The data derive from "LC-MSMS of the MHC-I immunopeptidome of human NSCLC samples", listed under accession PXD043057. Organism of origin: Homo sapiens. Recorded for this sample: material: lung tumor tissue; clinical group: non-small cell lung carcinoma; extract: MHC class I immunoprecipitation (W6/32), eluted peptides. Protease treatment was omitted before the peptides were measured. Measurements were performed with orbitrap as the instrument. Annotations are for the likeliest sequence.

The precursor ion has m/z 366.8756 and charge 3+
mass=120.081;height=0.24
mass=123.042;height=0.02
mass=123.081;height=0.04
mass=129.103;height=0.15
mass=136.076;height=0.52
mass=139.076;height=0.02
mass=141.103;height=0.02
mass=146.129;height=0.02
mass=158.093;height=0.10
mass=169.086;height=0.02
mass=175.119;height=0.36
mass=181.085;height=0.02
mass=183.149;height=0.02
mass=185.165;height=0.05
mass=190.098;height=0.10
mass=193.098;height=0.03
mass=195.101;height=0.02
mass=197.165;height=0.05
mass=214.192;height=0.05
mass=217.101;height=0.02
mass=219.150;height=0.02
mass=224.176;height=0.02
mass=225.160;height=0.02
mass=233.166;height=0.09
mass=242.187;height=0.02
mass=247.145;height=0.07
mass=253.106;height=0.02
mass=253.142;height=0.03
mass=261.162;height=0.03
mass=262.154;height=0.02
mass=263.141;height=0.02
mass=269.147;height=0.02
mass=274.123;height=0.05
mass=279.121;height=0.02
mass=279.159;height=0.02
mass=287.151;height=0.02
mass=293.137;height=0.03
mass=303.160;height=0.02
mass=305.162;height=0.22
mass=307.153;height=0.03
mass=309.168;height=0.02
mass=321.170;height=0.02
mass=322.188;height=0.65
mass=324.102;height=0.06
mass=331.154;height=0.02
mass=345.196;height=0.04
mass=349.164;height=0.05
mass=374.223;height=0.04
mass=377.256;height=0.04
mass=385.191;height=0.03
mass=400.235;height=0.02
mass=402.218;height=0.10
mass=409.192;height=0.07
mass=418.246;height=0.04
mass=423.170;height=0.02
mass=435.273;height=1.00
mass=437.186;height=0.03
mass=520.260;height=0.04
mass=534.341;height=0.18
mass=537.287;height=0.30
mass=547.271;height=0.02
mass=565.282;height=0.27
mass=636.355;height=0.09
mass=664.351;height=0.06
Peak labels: y1 at 175.119, y2 at 322.188, y3 at 435.273, y4 at 534.341, b2 at 242.187, b3 at 345.196, b4 at 402.218, b5 at 565.282, b6 at 664.351, y1-NH3 at 158.093, y2-NH3 at 305.162, y3-NH3 at 418.246, b2-H2O at 224.176, b2-NH3 at 225.160, b4-NH3 at 385.191, b4-NH3++ at 193.098, b5-H2O at 547.271, a2 at 214.192, a4 at 374.223, a5 at 537.287, a6 at 636.355, internal-LC at 217.101, internal-IF-CO at 233.166, internal-IF at 261.162, internal-YV at 263.141, internal-LCG at 274.123, internal-CGY at 324.102, internal-CGYV at 423.170, internal-LCGY at 437.186, imm F at 120.081, imm Y at 136.076
Best match: KLCGYVIFR, probability 0.99
Mods: none | Elemental formula: C52H83N13O11S | Calculated monoisotopic mass: 1097.6056 Da | Mass error: -0.5 ppm | Bonds covered: 7 of 8 | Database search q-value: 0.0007 | Protein's organism: Homo sapiens